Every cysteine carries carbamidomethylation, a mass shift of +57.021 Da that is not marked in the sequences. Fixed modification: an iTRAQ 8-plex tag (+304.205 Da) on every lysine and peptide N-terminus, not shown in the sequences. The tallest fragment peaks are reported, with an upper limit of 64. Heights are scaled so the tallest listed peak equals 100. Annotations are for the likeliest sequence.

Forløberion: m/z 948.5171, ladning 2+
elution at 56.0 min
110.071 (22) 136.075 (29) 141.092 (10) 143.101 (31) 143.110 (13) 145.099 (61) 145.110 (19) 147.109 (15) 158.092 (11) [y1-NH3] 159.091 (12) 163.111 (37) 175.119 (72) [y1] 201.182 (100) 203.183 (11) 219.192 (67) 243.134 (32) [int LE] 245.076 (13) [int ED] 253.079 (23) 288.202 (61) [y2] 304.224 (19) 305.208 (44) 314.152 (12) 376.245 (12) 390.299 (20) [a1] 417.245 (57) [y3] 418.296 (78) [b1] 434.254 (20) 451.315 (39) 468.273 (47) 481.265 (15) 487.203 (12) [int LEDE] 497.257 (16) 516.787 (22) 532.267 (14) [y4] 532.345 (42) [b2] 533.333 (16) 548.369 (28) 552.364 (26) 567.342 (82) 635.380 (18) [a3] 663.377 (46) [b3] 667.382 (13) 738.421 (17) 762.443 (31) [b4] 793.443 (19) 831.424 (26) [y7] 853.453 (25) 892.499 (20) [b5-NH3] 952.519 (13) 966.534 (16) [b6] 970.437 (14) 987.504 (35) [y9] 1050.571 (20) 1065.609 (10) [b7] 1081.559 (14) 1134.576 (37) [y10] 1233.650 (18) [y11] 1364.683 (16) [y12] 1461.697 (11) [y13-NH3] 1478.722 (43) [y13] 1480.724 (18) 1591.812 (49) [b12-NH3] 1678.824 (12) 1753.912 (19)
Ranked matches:
1. LNMVFGVGLEDELR | 0.99
Error: +3.5 ppm | Share of listed intensity explained: 43% | Cleavages seen: 11 of 13 | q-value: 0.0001 | Source protein: Uncharacterized protein (C7M84_019240, A0A3R7MIX6) | Organism: Penaeus vannamei | Neutral mass: 1895.020 Da | Specificity: one end was not made by the enzyme | Order not shown by the fragments: G8-E10

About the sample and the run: The sample material stems from Penaeus vannamei. The sample: material: hepatopancreas; treatment: white spot syndrome virus infection; time: 12 h post infection. The digest was prepared with trypsin. The instrument used was Q Exactive HF.